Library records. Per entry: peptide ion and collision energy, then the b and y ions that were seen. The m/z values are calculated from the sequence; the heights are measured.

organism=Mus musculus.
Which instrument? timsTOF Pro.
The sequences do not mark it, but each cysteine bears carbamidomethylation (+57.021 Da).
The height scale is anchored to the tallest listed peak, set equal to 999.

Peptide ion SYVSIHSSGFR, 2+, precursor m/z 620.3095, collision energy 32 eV
mz:350.171 int:124 b3
mz:437.203 int:331 b4
mz:466.241 int:367 y4
mz:550.287 int:307 b5
mz:553.273 int:497 y5
mz:687.346 int:343 b6
mz:690.332 int:999 y6
mz:774.378 int:307 b7
mz:803.416 int:597 y7
mz:890.448 int:420 y8
mz:989.516 int:408 y9

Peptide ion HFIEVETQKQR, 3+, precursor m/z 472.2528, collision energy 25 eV
mz:303.178 int:374 y2
mz:330.693 int:427 y5^2
mz:398.219 int:496 b3
mz:428.714 int:595 b7^2
mz:431.272 int:610 y3
mz:527.261 int:587 b4
mz:559.331 int:435 y4
mz:565.812 int:564 y9^2
mz:626.330 int:488 b5
mz:639.346 int:770 y10^2
mz:660.379 int:999 y5
mz:755.372 int:381 b6
mz:789.421 int:244 y6
mz:856.420 int:313 b7
mz:888.490 int:458 y7
mz:1017.532 int:214 y8

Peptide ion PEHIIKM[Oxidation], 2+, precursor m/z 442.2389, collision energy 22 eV
mz:364.162 int:500 b3
mz:407.232 int:785 y3
mz:477.246 int:660 b4
mz:520.316 int:500 y4
mz:590.330 int:535 b5
mz:657.375 int:839 y5
mz:718.425 int:526 b6
mz:786.418 int:999 y6

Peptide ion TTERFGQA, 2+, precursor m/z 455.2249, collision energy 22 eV
mz:422.203 int:539 y4
mz:488.246 int:880 b4
mz:578.305 int:380 y5
mz:635.315 int:436 b5
mz:692.336 int:833 b6
mz:707.347 int:999 y6
mz:808.395 int:785 y7
mz:820.395 int:476 b7

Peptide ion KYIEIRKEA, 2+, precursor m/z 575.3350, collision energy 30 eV
mz:347.193 int:223 y3
mz:405.250 int:54 b3
mz:503.294 int:54 y4
mz:534.292 int:210 b4
mz:616.378 int:482 y5
mz:647.376 int:171 b5
mz:745.420 int:697 y6
mz:803.477 int:152 b6
mz:858.504 int:999 y7
mz:931.572 int:63 b7
mz:1021.568 int:738 y8

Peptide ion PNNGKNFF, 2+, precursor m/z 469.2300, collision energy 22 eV
mz:313.155 int:910 y2
mz:326.146 int:999 b3
mz:383.167 int:603 b4
mz:427.198 int:237 y3
mz:511.262 int:682 b5
mz:555.293 int:386 y4
mz:612.314 int:514 y5
mz:625.305 int:366 b6
mz:726.357 int:653 y6
mz:772.374 int:396 b7
mz:840.400 int:485 y7

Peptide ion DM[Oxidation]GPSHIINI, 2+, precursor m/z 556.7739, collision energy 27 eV
mz:320.091 int:119 b3
mz:359.229 int:123 y3
mz:472.313 int:18 y4
mz:504.176 int:27 b5
mz:609.372 int:72 y5
mz:641.235 int:221 b6
mz:696.404 int:60 y6
mz:754.319 int:441 b7
mz:793.457 int:144 y7
mz:850.478 int:731 y8
mz:867.403 int:999 b8
mz:981.446 int:343 b9
mz:997.514 int:47 y9

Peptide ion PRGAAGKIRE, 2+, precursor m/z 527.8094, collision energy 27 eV
mz:417.246 int:681 y3
mz:510.278 int:999 b6
mz:602.362 int:114 y5
mz:673.399 int:760 y6
mz:744.436 int:681 y7
mz:751.457 int:352 b8
mz:801.458 int:125 y8

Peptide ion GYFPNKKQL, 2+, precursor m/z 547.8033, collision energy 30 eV
mz:368.160 int:137 b3
mz:388.255 int:93 y3
mz:465.213 int:29 b4
mz:516.350 int:95 y4
mz:579.256 int:43 b5
mz:630.393 int:146 y5
mz:707.351 int:29 b6
mz:727.446 int:999 y6
mz:835.446 int:175 b7
mz:874.515 int:229 y7
mz:963.505 int:25 b8

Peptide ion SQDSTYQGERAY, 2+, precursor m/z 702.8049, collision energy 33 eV
mz:331.125 int:309 b3
mz:409.219 int:427 y3
mz:418.157 int:375 b4
mz:519.205 int:315 b5
mz:538.262 int:394 y4
mz:595.283 int:644 y5
mz:682.268 int:296 b6
mz:723.342 int:999 y6
mz:810.326 int:59 b7
mz:867.348 int:447 b8
mz:886.405 int:309 y7
mz:987.453 int:545 y8
mz:1074.485 int:342 y9

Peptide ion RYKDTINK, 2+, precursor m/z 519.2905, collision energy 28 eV
mz:320.172 int:263 b2
mz:374.240 int:175 y3
mz:448.267 int:342 b3
mz:475.287 int:579 y4
mz:563.294 int:999 b4
mz:590.314 int:210 y5
mz:664.341 int:605 b5
mz:777.425 int:517 b6
mz:881.473 int:614 y7
mz:891.468 int:666 b7

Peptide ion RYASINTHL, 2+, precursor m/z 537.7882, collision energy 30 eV
mz:320.172 int:173 b2
mz:370.208 int:75 y3
mz:391.209 int:136 b3
mz:478.241 int:199 b4
mz:484.251 int:170 y4
mz:591.325 int:323 b5
mz:597.336 int:170 y5
mz:684.367 int:187 y6
mz:705.368 int:450 b6
mz:755.405 int:85 y7
mz:806.416 int:999 b7
mz:918.468 int:192 y8
mz:943.474 int:156 b8

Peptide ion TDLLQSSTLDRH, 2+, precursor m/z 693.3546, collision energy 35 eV
mz:312.178 int:252 y2
mz:330.166 int:374 b3
mz:427.205 int:407 y3
mz:443.250 int:285 b4
mz:540.289 int:697 y4
mz:571.309 int:365 b5
mz:641.337 int:281 y5
mz:658.341 int:357 b6
mz:728.369 int:361 y6
mz:815.401 int:999 y7
mz:943.459 int:390 y8
mz:1056.543 int:151 y9
mz:1074.531 int:46 b10

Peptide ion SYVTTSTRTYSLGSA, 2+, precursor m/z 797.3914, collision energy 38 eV
mz:347.193 int:232 y4
mz:350.171 int:854 b3
mz:434.225 int:450 y5
mz:451.219 int:999 b4
mz:552.266 int:390 b5
mz:597.288 int:304 y6
mz:740.346 int:159 b7
mz:854.437 int:298 y8
mz:896.447 int:232 b8
mz:955.484 int:397 y9
mz:997.495 int:331 b9
mz:1042.516 int:397 y10